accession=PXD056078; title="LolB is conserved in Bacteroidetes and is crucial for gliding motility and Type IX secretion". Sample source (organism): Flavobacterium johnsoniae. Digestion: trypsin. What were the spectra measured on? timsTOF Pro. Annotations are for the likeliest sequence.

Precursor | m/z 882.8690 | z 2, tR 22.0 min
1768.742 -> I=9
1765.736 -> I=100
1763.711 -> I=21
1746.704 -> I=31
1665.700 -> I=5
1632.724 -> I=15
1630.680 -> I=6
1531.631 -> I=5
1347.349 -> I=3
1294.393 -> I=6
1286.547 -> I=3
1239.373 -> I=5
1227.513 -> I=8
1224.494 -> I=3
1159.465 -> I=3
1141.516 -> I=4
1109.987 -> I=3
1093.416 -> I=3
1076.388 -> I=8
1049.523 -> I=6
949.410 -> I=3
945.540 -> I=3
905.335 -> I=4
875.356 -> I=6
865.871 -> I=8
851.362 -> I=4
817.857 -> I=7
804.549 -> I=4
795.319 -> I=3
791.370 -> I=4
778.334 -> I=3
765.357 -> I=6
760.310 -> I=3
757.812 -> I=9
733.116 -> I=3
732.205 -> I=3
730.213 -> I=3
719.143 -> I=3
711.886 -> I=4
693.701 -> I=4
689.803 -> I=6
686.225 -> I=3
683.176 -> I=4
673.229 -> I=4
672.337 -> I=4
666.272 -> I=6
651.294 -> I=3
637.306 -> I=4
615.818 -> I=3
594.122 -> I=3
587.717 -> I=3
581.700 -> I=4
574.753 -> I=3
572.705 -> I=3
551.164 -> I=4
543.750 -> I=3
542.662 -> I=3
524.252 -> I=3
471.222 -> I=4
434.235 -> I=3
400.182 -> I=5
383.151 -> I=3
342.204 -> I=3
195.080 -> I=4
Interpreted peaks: 905.335 y7, 1076.388 y9 +GN, 400.182 b4, 471.222 b5 +A, 1159.465 y10-CH4SO, 383.151 b4-NH3, 524.252 b6-H2O
Assignment: QEAAAAFGNDGM[Oxidation]YM[Oxidation]EK
Chance of being right: 90%
Mods: oxidation on M12 and oxidation on M14 | Monoisotopic mass: 1763.7131 Da | Precursor mass error: +5.9 ppm | Bond coverage: 4 of 15 | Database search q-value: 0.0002